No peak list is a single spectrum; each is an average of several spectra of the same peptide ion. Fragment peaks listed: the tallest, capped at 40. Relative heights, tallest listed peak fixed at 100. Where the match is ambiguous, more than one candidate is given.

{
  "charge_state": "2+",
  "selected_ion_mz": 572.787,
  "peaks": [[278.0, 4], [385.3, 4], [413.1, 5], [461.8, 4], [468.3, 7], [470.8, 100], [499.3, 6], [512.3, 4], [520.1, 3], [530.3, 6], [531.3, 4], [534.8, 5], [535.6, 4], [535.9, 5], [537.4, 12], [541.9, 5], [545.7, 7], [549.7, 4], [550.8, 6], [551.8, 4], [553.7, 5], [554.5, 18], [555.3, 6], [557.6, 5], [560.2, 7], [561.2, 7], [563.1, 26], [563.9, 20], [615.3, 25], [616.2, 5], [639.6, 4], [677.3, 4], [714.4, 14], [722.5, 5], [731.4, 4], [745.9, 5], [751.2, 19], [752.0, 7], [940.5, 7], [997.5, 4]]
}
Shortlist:
- FGPEVFYTGK, 99%
Modified residues: none; Formula: C56H77N11O15; Intensity explained: 46%
Assignments: y8++ (470.8); y5 (615.3); y6 (714.4); y8 (940.5); y4 (468.3); y9++ (499.3); b5 (530.3); y5 13C (616.2); y9 (997.5); b5-H2O (512.3); b6 (677.3)

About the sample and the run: Organism of origin: Schizosaccharomyces pombe. The data were collected using CID fragmentation. Fragment masses are of low resolution, good to about 0.5 m/z.